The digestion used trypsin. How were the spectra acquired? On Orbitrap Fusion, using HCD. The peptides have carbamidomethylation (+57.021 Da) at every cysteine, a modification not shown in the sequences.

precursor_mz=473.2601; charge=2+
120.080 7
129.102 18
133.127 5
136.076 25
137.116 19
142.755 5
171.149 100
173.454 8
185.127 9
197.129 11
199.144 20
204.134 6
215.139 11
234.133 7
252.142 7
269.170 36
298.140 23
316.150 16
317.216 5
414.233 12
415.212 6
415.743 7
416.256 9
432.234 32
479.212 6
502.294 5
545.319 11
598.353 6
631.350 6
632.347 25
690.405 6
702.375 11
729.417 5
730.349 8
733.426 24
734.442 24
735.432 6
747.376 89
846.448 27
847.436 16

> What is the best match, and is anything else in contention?
VVDSLYNK(+8)
P(correct): 99%

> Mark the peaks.
269.17 is y2, 432.23 is y3, 545.32 is y4, 632.35 is y5, 747.38 is y6, 846.45 is y7, 199.14 is b2, 137.12 is y1-H2O, 252.14 is y2-NH3, 415.21 is y3-NH3, 730.35 is y6-NH3, 171.15 is a2, 298.14 is int DSL-H2O, 316.15 is int DSL, 479.21 is int DSLY, 136.08 is immonium Y

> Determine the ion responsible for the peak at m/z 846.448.
The peak at m/z 846.448 is the ion y7, which here means the last 7 residues (VDSLYNK), charge 1+.